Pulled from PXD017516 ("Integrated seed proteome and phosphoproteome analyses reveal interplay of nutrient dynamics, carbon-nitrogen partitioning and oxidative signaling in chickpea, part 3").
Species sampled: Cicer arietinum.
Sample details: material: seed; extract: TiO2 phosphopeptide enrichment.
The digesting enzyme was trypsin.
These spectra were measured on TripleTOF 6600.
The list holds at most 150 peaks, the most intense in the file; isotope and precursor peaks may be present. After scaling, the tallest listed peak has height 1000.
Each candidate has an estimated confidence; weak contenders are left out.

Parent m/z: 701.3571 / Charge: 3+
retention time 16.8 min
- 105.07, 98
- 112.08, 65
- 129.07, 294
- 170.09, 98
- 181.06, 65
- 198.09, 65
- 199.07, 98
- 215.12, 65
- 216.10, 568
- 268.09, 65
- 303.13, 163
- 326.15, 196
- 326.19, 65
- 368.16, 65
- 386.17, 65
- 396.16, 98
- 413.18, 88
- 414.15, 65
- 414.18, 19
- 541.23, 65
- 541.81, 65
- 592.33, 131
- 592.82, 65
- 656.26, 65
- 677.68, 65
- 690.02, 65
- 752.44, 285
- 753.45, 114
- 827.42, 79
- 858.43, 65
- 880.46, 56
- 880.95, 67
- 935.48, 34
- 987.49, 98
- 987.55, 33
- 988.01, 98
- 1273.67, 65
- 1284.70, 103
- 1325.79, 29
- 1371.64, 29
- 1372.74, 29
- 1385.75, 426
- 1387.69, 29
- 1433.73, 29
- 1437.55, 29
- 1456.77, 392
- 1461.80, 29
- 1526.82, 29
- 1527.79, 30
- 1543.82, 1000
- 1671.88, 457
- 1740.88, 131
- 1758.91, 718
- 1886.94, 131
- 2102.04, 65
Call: GASQSQSATTTSSRPGGVVAPR
Est. probability: 0.99
Modified residues: none | Molecular formula: C84H144N30O33 | Theoretical neutral mass: 2101.0512 Da | Bonds covered: 11 of 21 | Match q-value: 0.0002 | Species: Cicer arietinum | Neutral mass: 2101.049 Da | Residues the ladder does not order: G1-A2, S12-R14, P15-R22
Fragment assignments: b(2)+ = 129.07, b(3)-H2O+ = 198.09, b(3)+ = 216.10, int SQS = 303.13, b(4)-H2O+ = 326.15, y(3)-NH3+ = 326.19, b(5)-H2O+ = 413.18, b(5)-H2O+ isotope = 414.18, b(6)-H2O+ = 541.23, y(11)++ = 541.81, y(12)++ = 592.33, y(8)+ = 752.44, y(8)+ isotope = 753.45, y(17)-H2O++ = 827.42, y(19)-NH3++ = 935.48, y(20)++ = 987.49, y(13)+ = 1284.70, y(14)+ = 1385.75, y(15)+ = 1456.77, y(16)+ = 1543.82, y(17)+ = 1671.88, y(18)-H2O+ = 1740.88, y(18)+ = 1758.91, y(19)+ = 1886.94